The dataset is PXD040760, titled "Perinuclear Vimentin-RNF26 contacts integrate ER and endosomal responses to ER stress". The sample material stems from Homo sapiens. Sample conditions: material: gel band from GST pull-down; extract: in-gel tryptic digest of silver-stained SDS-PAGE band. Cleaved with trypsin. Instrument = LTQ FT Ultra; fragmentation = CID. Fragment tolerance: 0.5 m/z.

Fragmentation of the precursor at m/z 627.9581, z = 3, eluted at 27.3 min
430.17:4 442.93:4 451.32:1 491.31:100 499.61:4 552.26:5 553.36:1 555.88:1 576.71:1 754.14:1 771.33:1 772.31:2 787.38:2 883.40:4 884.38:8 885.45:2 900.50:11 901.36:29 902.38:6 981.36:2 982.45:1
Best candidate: ERLN(deam)EEEPPGGQDPWK
Confidence: 80%
Not ruled out: other [20%]
Observed mass: 1880.852 Da
Fragment annotation: 430.17 = y3, 787.38 = y7, 884.38 = y8, 442.93 = y8 2+, 491.31 = y9 2+, 772.31 = b6, 901.36 = b7, 499.61 = b8 2+, 883.40 = b7-H2O, 885.45 = y8 13C, 902.38 = b7 13C